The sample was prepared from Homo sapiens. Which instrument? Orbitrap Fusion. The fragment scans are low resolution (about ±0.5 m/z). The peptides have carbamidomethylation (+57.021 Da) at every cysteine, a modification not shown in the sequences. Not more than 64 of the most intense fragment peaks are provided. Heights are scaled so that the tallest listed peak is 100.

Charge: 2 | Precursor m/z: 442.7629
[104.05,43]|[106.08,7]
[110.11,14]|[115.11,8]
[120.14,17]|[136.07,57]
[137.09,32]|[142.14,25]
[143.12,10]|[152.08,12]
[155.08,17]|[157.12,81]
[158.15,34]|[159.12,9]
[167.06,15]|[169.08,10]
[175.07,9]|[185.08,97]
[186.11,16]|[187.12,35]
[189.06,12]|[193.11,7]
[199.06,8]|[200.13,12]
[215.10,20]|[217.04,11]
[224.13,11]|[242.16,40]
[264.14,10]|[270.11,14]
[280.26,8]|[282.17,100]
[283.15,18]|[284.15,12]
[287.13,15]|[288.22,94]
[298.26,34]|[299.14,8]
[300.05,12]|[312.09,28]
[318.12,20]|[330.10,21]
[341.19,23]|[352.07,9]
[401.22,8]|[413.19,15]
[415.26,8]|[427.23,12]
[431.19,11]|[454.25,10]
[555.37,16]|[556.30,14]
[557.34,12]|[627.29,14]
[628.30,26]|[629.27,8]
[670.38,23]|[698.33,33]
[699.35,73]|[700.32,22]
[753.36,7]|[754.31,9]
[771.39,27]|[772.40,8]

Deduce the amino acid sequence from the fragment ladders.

The precursor's neutral mass is 883.511 Da, given m/z 442.7629 and charge 2+.

y series read C-terminus first; origin at water plus a proton (19.018):
y ion 155.08: +136.06 = an open gap
y ion 242.16: +87.08 = S
y ion 341.19: +99.03 = V
y ion 454.25: +113.06 = L/I
y ion 555.37: +101.12 = T
y ion 670.38: +115.01 = D
y ion 771.39: +101.01 = T
Between the last y ion and the whole peptide (MH+): 113.13 = L/I

b ladder as read from the N-terminus, with a proton (1.007) as the base:
b2 215.10: +214.09 = a gap (could be D + V, or L/I + T, in either order)
b3 330.10: +115.00 = D
b4 431.19: +101.09 = T

Putting the steps together: LTDTLVS[136.06]. This is not a full sequence. Read L as L or I.

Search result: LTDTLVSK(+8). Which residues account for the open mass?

Gap 136.06 -> K(+8) (136.109)
Whole peptide: calculated 883.511 Da, measured 883.511.

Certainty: 99%
Peaks accounted for:
m/z 155.08: y1 +K(+8)
m/z 242.16: y2 +S
m/z 341.19: y3 +V
m/z 454.25: y4 +L
m/z 555.37: y5 +T
m/z 670.38: y6 +D
m/z 771.39: y7 +T
m/z 215.10: b2 +LT
m/z 330.10: b3 +D
m/z 431.19: b4 +T
m/z 224.13: y2-H2O
m/z 753.36: y7-H2O
m/z 312.09: b3-H2O
m/z 413.19: b4-H2O
m/z 187.12: a2
m/z 772.40: y7 13C